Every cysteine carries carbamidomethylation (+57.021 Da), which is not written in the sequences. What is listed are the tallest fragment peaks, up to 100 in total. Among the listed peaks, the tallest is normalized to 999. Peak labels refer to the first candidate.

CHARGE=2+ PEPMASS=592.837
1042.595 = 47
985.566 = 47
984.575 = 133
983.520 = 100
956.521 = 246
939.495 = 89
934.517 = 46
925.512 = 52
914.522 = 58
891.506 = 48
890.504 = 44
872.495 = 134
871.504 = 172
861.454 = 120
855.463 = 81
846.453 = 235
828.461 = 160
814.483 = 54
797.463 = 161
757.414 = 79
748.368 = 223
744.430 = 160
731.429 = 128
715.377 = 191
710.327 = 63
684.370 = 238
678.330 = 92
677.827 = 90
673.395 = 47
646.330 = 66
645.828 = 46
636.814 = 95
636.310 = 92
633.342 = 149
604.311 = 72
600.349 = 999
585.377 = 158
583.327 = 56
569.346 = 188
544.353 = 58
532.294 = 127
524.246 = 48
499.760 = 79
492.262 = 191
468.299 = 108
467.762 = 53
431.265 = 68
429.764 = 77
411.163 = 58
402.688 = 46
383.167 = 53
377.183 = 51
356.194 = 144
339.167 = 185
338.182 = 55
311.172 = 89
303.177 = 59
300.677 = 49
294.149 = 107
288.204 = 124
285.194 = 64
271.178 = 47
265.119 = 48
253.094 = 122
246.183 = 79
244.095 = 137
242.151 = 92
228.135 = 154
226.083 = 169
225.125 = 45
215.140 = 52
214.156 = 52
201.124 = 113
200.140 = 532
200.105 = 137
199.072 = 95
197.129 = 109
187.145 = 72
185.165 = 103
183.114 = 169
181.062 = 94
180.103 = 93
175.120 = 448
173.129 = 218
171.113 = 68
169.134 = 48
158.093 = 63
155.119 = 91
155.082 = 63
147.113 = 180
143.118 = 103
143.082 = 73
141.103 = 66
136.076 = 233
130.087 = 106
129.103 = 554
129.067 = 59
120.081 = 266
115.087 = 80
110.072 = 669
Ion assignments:
115.087 → a2
129.103 → y1-H2O
130.087 → y1-NH3
143.082 → b2
147.113 → y1
200.105 → b3
246.183 → y2
431.265 → y4
544.353 → y5
673.395 → y6
744.430 → y7
855.463 → y8-NH3
872.495 → y8
939.495 → b10
985.566 → y9
1042.595 → y10
Interpretation: AAGLQAEIGQVK
ID confidence: highly likely, 90%
Elemental formula: C51H89N15O17
Monoisotopic mass: 1183.6561 Da
Explained intensity: 15%
Bond coverage: 9 of 11
From protein: ELKS/Rab6-interacting/CAST family member 1 (ERC1, Q8IUD2)
Measured neutral mass: 1183.659 Da
Order not shown by the fragments: G9-Q10

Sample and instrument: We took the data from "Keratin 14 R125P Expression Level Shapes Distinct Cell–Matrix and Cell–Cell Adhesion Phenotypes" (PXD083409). Sample: Homo sapiens. Recorded for this sample: material: integrin adhesion complexes from keratinocytes; time: 72 h culture; extract: DTBP-crosslinked integrin adhesion complex isolation, in-gel trypsin digestion. Proteolysis was carried out with trypsin. Acquisition was done on Q Exactive HF.